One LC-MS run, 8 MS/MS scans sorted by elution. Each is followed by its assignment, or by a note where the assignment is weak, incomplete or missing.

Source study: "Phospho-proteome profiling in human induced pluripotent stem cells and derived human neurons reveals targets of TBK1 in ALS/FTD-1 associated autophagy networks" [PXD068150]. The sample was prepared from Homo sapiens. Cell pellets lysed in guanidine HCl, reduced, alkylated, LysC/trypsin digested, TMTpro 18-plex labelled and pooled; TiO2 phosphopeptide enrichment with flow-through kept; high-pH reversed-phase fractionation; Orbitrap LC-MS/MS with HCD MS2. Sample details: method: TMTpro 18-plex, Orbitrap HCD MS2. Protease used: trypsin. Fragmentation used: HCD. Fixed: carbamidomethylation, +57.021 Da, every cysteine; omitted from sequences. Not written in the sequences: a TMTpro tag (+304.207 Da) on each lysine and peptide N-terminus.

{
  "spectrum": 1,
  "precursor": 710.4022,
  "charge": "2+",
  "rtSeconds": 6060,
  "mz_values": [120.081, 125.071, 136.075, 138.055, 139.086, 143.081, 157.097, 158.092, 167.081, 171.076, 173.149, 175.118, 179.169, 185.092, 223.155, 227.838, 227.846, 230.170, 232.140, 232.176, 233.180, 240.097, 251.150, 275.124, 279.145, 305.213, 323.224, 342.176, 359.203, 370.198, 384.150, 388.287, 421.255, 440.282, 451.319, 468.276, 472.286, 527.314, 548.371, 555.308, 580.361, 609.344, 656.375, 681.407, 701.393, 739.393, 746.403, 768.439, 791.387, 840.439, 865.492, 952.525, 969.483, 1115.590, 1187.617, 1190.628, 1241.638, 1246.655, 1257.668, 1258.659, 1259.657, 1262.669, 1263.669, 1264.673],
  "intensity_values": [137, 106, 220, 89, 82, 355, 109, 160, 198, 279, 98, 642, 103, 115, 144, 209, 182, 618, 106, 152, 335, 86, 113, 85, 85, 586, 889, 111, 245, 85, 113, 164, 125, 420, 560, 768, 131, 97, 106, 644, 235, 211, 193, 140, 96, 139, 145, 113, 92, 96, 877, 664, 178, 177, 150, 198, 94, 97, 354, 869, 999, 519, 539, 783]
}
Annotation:
* 136.075 = Y immonium
* 305.213 = whole tag
* 440.282 = a_1
* 451.319 = y_1
* 468.276 = b_1
* 527.314 = a_2
* 555.308 = b_2
* 580.361 = y_2
* 681.407 = y_3
* 701.393 = precursor-H2O^2+
* 739.393 = b_4
* 768.439 = y_4
* 840.439 = b_5
* 865.492 = y_5
* 952.525 = y_6
* 969.483 = b_6
Peptide call: YSPSTEK (confidence 99%)
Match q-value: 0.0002 | Source protein: Nuclear receptor-binding factor 2 (NRBF2, Q96F24) | Residues the ladder does not order: none

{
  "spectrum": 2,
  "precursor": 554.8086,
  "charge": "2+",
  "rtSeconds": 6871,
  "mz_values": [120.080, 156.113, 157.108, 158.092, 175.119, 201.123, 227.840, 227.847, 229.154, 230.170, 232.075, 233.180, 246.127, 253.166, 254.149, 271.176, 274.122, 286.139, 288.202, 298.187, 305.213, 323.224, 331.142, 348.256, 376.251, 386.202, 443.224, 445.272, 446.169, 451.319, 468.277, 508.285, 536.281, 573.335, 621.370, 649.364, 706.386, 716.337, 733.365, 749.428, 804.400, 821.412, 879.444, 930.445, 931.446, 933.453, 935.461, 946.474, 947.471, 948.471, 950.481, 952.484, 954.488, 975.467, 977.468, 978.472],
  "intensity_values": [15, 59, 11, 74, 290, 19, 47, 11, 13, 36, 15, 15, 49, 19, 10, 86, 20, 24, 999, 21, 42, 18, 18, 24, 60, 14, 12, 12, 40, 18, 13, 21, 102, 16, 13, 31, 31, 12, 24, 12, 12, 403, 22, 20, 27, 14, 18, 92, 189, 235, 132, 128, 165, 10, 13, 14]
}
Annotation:
* 157.108 = y_1-H2O
* 158.092 = y_1-NH3
* 175.119 = y_1
* 246.127 = internal CL-CO
* 271.176 = y_2-NH3
* 274.122 = internal CL
* 286.139 = internal LGD
* 288.202 = y_2
* 305.213 = whole tag
* 331.142 = internal CLG
* 348.256 = a_1
* 376.251 = b_1
* 386.202 = y_3-NH3
* 443.224 = y_4-NH3
* 446.169 = internal CLGD
* 508.285 = a_2
* 536.281 = b_2
* 573.335 = y_5
* 621.370 = a_3
* 649.364 = b_3
* 706.386 = b_4
* 716.337 = y_6-NH3
* 733.365 = y_6
* 821.412 = b_5
Peptide call: ACLGDLR (confidence 99%)
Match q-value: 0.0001 | Source protein: Transcription factor SOX-3 (SOX3, P41225) | Residues the ladder does not order: none

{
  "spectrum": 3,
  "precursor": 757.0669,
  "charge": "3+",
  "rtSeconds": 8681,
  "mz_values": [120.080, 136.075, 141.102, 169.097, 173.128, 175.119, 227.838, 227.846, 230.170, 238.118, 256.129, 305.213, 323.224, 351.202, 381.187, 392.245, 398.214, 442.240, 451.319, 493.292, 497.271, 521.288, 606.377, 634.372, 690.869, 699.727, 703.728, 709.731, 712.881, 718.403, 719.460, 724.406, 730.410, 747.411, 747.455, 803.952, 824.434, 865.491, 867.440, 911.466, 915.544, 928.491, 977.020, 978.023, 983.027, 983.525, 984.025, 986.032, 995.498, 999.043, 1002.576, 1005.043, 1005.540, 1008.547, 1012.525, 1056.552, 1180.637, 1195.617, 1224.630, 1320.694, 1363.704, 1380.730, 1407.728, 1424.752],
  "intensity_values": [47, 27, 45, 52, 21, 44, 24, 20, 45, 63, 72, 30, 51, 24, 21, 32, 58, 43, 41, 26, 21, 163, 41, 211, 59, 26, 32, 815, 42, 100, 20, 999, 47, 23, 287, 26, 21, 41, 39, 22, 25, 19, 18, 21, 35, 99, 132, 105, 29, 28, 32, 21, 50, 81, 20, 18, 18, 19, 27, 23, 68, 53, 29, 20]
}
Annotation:
* 141.102 = internal PA-CO
* 169.097 = internal PA
* 175.119 = y_1
* 238.118 = internal PAS-H2O
* 256.129 = internal PAS
* 305.213 = whole tag
* 392.245 = b_1
* 442.240 = y_4-H3PO4
* 493.292 = a_2
* 497.271 = internal PASLQ
* 521.288 = b_2
* 606.377 = a_3
* 634.372 = b_3
* 712.881 = y_14-H3PO4^2+
* 719.460 = a_4
* 724.406 = precursor-H3PO4^3+
* 747.455 = b_4
* 865.491 = b_14^2+
* 915.544 = b_6
* 928.491 = y_9-H3PO4
* 999.043 = b_17-H3PO4^2+
* 1002.576 = b_7
* 1056.552 = y_10-H3PO4
* 1424.752 = y_14-H3PO4
Peptide call: SEILPASLQSATARPTS[Phospho]R (confidence 70%); else SEILPASLQSATARPT[Phospho]SR (confidence 25%)
Same sequence; the site is what is uncertain.
Source protein: Nuclear receptor coactivator 1 (NCOA1, Q15788)

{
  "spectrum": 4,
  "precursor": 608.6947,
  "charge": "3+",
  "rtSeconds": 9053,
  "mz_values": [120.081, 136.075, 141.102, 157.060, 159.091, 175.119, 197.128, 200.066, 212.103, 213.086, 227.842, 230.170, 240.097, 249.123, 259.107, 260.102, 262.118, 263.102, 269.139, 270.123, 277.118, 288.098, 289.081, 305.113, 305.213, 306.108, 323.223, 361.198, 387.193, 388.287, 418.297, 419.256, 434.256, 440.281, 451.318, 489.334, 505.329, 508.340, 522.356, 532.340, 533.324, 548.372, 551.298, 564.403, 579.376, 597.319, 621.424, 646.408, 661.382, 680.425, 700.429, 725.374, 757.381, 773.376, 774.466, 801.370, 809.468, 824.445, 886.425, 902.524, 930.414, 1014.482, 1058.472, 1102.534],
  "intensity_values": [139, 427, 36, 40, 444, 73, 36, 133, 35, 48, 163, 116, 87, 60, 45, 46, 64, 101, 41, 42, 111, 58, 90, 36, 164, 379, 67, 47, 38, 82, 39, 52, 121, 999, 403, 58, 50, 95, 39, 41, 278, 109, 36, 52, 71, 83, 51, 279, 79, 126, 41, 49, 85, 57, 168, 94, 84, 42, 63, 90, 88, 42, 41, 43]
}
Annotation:
* 305.213 = whole tag
* 434.256 = b_1
* 451.318 = y_1
* 505.329 = a_2
* 533.324 = b_2
* 579.376 = y_2
* 646.408 = b_3
* 680.425 = y_3
* 774.466 = b_4
* 809.468 = y_4
* 902.524 = b_5
Peptide call: EVLQQLETQK (confidence 99%)
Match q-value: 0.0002 | Source protein: Geranylgeranyl transferase type-2 subunit alpha (RABGGTA, Q92696) | Residues the ladder does not order: none

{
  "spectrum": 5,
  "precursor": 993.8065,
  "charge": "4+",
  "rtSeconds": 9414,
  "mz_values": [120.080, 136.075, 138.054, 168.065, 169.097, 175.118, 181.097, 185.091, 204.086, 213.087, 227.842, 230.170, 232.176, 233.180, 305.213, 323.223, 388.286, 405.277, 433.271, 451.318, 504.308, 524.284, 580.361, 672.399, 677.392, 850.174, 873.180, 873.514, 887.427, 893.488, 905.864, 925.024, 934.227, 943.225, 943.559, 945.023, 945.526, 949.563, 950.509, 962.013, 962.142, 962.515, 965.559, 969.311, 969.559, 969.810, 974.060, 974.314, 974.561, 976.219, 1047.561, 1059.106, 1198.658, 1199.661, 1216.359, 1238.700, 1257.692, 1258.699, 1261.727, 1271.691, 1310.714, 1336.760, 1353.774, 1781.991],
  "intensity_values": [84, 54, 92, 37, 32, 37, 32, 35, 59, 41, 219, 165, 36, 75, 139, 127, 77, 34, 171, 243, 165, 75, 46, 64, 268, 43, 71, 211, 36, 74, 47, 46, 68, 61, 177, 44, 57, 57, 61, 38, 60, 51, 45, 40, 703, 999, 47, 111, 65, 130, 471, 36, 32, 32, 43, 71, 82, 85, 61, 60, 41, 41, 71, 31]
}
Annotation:
* 305.213 = whole tag
* 405.277 = a_1
* 433.271 = b_1
* 451.318 = y_1
* 504.308 = b_2
* 524.284 = y_7^2+
* 580.361 = y_2
* 672.399 = b_4
* 677.392 = b_10^2+
* 850.174 = b_19^3+
* 893.488 = y_5
* 925.024 = b_15^2+
* 950.509 = y_6
* 969.311 = precursor-H3PO4^4+
* 969.559 = b_7
* 1047.561 = y_7
* 1257.692 = y_9
* 1258.699 = y_9 isotope
* 1336.760 = b_10-NH3
* 1353.774 = b_10
Peptide call: QAPAPTVIRDPPSITPAVKS[Phospho]PLPGPSEEK (confidence 80%)

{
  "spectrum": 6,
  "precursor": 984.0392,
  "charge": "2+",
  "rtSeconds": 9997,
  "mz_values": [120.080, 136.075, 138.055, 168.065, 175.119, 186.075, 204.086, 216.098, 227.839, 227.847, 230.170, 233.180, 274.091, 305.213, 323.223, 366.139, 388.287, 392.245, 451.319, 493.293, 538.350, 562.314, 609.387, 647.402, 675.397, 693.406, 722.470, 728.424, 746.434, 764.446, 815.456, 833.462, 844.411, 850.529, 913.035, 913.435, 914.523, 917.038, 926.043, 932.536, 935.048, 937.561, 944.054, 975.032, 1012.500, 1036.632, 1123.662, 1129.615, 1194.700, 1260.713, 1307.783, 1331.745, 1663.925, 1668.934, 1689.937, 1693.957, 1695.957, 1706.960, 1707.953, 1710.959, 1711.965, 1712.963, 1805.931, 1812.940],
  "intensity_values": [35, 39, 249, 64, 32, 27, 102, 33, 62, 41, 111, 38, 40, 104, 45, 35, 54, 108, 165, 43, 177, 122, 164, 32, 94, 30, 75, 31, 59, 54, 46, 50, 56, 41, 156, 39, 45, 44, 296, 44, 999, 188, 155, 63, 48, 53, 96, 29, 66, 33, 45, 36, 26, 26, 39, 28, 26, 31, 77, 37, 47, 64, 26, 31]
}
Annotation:
* 216.098 = internal SQ
* 305.213 = whole tag
* 392.245 = b_1
* 451.319 = y_1
* 493.293 = b_2
* 538.350 = y_2
* 562.314 = b_3-H3PO4
* 609.387 = y_3
* 675.397 = b_4-H3PO4
* 722.470 = y_4
* 746.434 = b_5-H3PO4
* 833.462 = b_6-H3PO4
* 844.411 = b_5
* 850.529 = y_5
* 913.435 = b_6-H2O
* 932.536 = b_7-H3PO4
* 935.048 = precursor-H3PO4^2+
* 937.561 = y_6
* 975.032 = precursor-H2O^2+
* 1012.500 = b_7-H2O
* 1036.632 = y_7
* 1123.662 = y_8
* 1194.700 = y_9
* 1260.713 = b_10-H3PO4
* 1307.783 = y_10
* 1331.745 = b_11-H3PO4
Peptide call: STS[Phospho]LASVSQLASK (confidence 99%)
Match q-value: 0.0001 | Source protein: CDKN2A-interacting protein (CDKN2AIP, Q9NXV6) | Residues the ladder does not order: none

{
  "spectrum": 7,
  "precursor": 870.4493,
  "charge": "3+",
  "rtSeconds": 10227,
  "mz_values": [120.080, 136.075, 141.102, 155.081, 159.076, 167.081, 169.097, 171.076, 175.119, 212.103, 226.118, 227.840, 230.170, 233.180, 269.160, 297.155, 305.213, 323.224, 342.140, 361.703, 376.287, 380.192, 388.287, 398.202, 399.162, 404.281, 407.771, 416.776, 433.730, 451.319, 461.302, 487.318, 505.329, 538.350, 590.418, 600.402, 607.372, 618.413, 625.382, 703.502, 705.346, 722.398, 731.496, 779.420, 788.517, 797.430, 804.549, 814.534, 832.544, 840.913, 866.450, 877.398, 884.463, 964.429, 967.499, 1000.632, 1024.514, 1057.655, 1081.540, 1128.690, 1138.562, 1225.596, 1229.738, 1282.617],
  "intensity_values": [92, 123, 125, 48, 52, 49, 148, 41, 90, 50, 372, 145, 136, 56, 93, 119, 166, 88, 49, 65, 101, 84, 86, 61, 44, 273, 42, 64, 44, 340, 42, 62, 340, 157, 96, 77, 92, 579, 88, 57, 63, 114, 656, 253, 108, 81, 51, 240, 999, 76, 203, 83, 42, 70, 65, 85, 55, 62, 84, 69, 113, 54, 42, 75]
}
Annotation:
* 141.102 = internal PA-CO
* 159.076 = internal TG
* 169.097 = internal PA
* 226.118 = internal PAG
* 297.155 = internal PAGA
* 305.213 = whole tag
* 361.703 = y_4-H3PO4^2+
* 376.287 = a_1
* 398.202 = internal PAGAT
* 404.281 = b_1
* 433.730 = y_6-H3PO4^2+
* 451.319 = y_1
* 487.318 = b_2-H2O
* 505.329 = b_2
* 538.350 = y_2
* 590.418 = a_3
* 600.402 = b_3-H2O
* 607.372 = y_3-H3PO4
* 618.413 = b_3
* 703.502 = a_4
* 705.346 = y_3
* 722.398 = y_4-H3PO4
* 731.496 = b_4
* 779.420 = y_5-H3PO4
* 804.549 = a_5
* 814.534 = b_5-H2O
* 832.544 = b_5
* 866.450 = y_6-H3PO4
* 877.398 = y_5
* 964.429 = y_6
* 967.499 = y_7-H3PO4
* 1000.632 = b_7
* 1024.514 = y_8-H3PO4
* 1057.655 = b_8
* 1081.540 = y_9-H3PO4
* 1128.690 = b_9
* 1138.562 = y_10-H3PO4
* 1225.596 = y_11-H3PO4
* 1229.738 = b_10
* 1282.617 = y_12-H3PO4
Peptide call: VTLLTPAGATGSGGGTSGDS[Phospho]SK (confidence 95%)
Source protein: Regulator of nonsense transcripts 3B (UPF3B, Q9BZI7) | Residues the ladder does not order: P6-A7, G11-T16, G18-D19

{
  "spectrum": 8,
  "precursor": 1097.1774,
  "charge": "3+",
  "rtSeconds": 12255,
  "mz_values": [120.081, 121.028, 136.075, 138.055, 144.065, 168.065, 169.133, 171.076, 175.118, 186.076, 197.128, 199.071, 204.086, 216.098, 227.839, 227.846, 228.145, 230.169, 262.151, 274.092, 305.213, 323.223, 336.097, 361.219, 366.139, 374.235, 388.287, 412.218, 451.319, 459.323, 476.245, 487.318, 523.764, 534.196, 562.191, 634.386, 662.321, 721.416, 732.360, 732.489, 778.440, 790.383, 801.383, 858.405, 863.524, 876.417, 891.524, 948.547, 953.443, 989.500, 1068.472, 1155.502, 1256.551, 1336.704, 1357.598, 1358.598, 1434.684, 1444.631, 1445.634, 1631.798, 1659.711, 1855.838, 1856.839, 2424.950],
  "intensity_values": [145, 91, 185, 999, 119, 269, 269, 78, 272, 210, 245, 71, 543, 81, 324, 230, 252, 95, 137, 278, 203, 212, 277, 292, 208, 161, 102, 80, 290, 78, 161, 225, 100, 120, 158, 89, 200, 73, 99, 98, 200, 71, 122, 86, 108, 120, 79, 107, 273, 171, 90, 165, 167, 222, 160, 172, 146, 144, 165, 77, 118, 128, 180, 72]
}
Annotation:
* 120.081 = F immonium
* 136.075 = Y immonium
* 175.118 = y_1
* 262.151 = y_2
* 305.213 = whole tag
* 361.219 = y_3
* 412.218 = internal PVSQ
* 476.245 = y_4
* 487.318 = b_2-H3PO4
* 634.386 = b_3-H3PO4
* 662.321 = y_5
* 721.416 = b_4-H3PO4
* 732.360 = b_3
* 778.440 = b_5-H3PO4
* 790.383 = y_6
* 801.383 = b_4-H2O
* 858.405 = b_5-H2O
* 876.417 = b_5
* 891.524 = b_6-H3PO4
* 948.547 = b_7-H3PO4
* 953.443 = y_7
* 989.500 = b_6
* 1068.472 = y_8
* 1155.502 = y_9
* 1256.551 = y_10
* 1336.704 = b_11-H3PO4
* 1357.598 = y_11
* 1358.598 = y_11 isotope
* 1434.684 = b_11
* 1444.631 = y_12
* 1445.634 = y_12 isotope
* 1659.711 = y_14
* 1855.838 = y_16
* 1856.839 = y_16 isotope
Peptide call: S[Phospho]IFSGIGSTAEPVSQSTTSDYQWDVSR (confidence 99%)
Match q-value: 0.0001 | Source protein: Protein LYRIC (MTDH, Q86UE4) | Residues the ladder does not order: S1-F3, S4-G5, G7-E11, P12-V13, S14-Q15